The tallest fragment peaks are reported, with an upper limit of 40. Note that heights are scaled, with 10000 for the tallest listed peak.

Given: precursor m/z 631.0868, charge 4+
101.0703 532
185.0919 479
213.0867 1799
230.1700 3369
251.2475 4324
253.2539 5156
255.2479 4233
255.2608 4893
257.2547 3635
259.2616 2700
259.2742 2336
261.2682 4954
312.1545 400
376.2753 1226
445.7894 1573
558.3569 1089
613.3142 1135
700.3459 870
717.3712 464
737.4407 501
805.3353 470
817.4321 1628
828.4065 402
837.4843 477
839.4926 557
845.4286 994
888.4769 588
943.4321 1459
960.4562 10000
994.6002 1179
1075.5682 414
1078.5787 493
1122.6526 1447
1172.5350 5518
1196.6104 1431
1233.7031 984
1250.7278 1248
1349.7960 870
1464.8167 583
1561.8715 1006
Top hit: (tmt)-REDSQDPDVQQTC(cam)K(tmt)K(tmt) (confidence 99%)
Modified residues: a TMT 6/10/11-plex tag on the N-terminus, carbamidomethylation on C13, a TMT 6/10/11-plex tag on K14 and a TMT 6/10/11-plex tag on K15; Monoisotopic mass: 2520.3211 Da; Error: -1.2 ppm; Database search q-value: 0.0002; Source protein: Heterogeneous nuclear ribonucleoprotein A1/A3 (MGAL_10B024018, A0A8B6D100); Position in protein: 122-136; Precursor neutral mass: 2520.318 Da; Order not shown by the fragments: R1-S4, T12-K14
Identified fragments:
101.0703 532 Q immonium
185.0919 479 ?
213.0867 1799 ?
230.1700 3369 cleaved tag
251.2475 4324 ?
253.2539 5156 ?
255.2479 4233 ?
255.2608 4893 ?
257.2547 3635 ?
259.2616 2700 ?
259.2742 2336 ?
261.2682 4954 ?
312.1545 400 int(PDV)
376.2753 1226 y1
445.7894 1573 ?
558.3569 1089 ?
613.3142 1135 b3-NH3
700.3459 870 ?
717.3712 464 b4
737.4407 501 ?
805.3353 470 ?
817.4321 1628 a5
828.4065 402 b5-NH3
837.4843 477 ?
839.4926 557 ?
845.4286 994 b5
888.4769 588 ?
943.4321 1459 b6-NH3
960.4562 10000 b6
994.6002 1179 y4
1075.5682 414 ?
1078.5787 493 ?
1122.6526 1447 ?
1172.5350 5518 b8
1196.6104 1431 ?
1233.7031 984 y6-NH3
1250.7278 1248 y6
1349.7960 870 y7
1464.8167 583 y8
1561.8715 1006 y9

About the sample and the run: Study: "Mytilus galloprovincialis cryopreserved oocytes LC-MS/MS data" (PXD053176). The material is from Mytilus galloprovincialis. Conditions of this sample: material: oocytes; multiplexed conditions: seawater control, DMSO 1.5 M, ethylene glycol 1.5 M, each cryoprotectant with flash freezing or monitored slow freezing; fraction: 3. The enzyme used for digestion was trypsin. Instrument = LTQ Orbitrap Elite.